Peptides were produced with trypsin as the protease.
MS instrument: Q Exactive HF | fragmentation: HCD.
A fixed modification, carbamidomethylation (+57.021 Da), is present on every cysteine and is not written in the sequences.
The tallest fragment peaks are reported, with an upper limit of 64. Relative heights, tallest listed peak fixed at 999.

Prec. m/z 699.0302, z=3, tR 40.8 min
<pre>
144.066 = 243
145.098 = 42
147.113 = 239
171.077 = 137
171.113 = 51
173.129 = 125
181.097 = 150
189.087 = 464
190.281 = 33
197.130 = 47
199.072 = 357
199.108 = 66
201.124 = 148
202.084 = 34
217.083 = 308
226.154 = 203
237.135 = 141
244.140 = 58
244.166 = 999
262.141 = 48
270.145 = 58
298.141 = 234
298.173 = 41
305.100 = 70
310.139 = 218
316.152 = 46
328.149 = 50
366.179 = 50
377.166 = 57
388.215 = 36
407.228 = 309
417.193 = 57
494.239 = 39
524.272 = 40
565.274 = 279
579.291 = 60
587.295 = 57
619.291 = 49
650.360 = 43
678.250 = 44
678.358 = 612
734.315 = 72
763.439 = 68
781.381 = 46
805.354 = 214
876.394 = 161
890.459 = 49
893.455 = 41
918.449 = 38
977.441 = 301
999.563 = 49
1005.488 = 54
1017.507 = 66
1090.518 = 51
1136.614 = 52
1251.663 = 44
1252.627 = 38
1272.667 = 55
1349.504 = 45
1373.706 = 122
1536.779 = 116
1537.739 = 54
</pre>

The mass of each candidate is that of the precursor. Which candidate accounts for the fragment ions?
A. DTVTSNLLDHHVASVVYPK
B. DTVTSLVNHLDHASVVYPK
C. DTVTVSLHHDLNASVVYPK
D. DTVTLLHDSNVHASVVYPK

A, which is DTVTSNLLDHHVASVVYPK. Matched b and y ions per candidate: 11 for A, 8 for B, 8 for C and 9 for D.

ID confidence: good, 90%
Ions assigned:
147.11: y1+
171.11: int VA
173.13: int TV-CO
189.09: a2+
199.07: b2-H2O+
201.12: int TV
202.08: int SN
217.08: b2+
226.15: y2-H2O+
237.14: int HV
244.17: y2+
298.14: b3-H2O+
316.15: b3+
366.18: int LDH
407.23: y3+
417.19: b4+
763.44: y7+
890.46: y16++
999.56: y9+
1136.61: y10+
1251.66: y11+